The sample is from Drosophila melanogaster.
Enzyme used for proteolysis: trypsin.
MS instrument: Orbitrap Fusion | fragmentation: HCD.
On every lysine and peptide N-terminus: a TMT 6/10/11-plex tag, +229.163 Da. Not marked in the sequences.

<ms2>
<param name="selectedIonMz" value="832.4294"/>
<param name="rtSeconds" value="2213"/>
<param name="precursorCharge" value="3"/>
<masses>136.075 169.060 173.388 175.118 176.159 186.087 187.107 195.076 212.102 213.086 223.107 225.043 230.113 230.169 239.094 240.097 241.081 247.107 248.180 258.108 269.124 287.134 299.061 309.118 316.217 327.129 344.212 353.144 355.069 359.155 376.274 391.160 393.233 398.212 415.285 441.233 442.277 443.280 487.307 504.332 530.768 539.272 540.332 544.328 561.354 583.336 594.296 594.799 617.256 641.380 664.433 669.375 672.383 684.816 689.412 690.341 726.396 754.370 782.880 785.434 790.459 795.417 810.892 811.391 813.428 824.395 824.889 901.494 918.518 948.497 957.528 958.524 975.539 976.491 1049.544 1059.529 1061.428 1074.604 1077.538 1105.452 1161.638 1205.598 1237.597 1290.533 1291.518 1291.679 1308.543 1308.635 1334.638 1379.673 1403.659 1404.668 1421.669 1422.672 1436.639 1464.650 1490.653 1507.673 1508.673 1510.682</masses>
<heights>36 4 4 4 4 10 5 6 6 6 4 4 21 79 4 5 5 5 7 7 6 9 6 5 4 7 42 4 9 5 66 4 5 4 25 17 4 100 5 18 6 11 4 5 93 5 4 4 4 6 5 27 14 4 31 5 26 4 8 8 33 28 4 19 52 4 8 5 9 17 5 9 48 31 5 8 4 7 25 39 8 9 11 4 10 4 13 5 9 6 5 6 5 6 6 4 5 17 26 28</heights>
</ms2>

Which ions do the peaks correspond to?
[(376.274, "y1"), (504.332, "y2"), (561.354, "y3"), (689.412, "y4"), (790.459, "y5"), (918.518, "y6"), (975.539, "y7"), (1074.604, "y8"), (1161.638, "y9"), (344.212, "b1"), (443.280, "b2"), (540.332, "b3"), (669.375, "b4"), (726.396, "b5"), (813.428, "b6"), (976.491, "b7"), (1077.538, "b8"), (1205.598, "b9"), (1334.638, "b10"), (1421.669, "b11"), (487.307, "y2-NH3"), (544.328, "y3-NH3"), (672.383, "y4-NH3"), (901.494, "y6-NH3"), (957.528, "y7-H2O"), (795.417, "b6-H2O"), (1059.529, "b8-H2O"), (1403.659, "b11-H2O"), (316.217, "a1"), (415.285, "a2"), (641.380, "a4"), (785.434, "a6"), (948.497, "a7"), (1049.544, "a8"), (186.087, "internal-GQ"), (187.107, "internal-SV"), (212.102, "internal-TQ-H2O"), (230.113, "internal-TQ"), (240.097, "internal-QE-H2O"), (258.108, "internal-QE"), (269.124, "internal-GQT-H2O"), (287.134, "internal-GQT"), (359.155, "internal-TQE"), (136.075, "imm. Y"), (230.169, "cleaved tag"), (1404.668, "b11-H2O+i"), (1422.672, "b11+i")]

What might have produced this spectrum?
NVPEGSYTQESVGQTQGQK - very high

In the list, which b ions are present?
b1, b2, b3, b4, b5, b6, b7, b8, b9, b10 and b11.